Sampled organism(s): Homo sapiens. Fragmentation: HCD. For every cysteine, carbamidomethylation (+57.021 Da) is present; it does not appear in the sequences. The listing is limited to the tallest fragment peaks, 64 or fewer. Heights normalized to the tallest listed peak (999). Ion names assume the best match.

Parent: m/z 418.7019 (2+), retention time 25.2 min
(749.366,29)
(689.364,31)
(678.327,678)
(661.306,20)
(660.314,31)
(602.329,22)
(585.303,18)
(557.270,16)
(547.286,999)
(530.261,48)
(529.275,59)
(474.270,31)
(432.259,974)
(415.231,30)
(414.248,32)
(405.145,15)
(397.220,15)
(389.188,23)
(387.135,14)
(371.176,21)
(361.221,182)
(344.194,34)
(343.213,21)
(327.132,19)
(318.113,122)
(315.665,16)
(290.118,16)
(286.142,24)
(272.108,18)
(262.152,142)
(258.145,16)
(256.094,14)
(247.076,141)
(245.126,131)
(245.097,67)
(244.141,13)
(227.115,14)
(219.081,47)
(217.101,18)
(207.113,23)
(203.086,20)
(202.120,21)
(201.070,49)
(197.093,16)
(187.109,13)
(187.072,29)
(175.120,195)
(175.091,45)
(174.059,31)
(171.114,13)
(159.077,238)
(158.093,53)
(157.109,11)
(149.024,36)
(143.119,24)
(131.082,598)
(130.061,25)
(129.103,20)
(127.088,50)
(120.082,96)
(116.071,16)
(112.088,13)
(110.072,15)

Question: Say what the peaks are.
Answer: 175.120 (y1), 262.152 (y2), 361.221 (y3), 432.259 (y4), 547.286 (y5), 678.327 (y6), 749.366 (y7), 159.077 (b2), 290.118 (b3), 405.145 (b4), 157.109 (y1-H2O), 158.093 (y1-NH3), 244.141 (y2-H2O), 245.126 (y2-NH3), 343.213 (y3-H2O), 344.194 (y3-NH3), 414.248 (y4-H2O), 415.231 (y4-NH3), 529.275 (y5-H2O), 530.261 (y5-NH3), 660.314 (y6-H2O), 661.306 (y6-NH3), 272.108 (b3-H2O), 387.135 (b4-H2O), 131.082 (a2), 143.119 (int AV-CO), 171.114 (int AV), 175.091 (int AM-CO), 187.072 (int DA), 187.109 (int VS), 203.086 (int AM), 219.081 (int MD-CO), 247.076 (int MD), 258.145 (int AVS), 286.142 (int DAV), 318.113 (int AMD), 112.088 (imm R-NH3)

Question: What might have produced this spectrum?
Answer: {"SAMDAVSR": "confident"}

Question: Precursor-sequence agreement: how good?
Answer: Taking 418.7002 as the calculated m/z, the error equals +4.1 ppm.

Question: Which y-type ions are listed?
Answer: y1, y2, y3, y4, y5, y6 and y7.

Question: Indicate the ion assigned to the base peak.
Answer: The m/z 547.286 peak is y5, meaning the last 5 residues (DAVSR), charge 1+.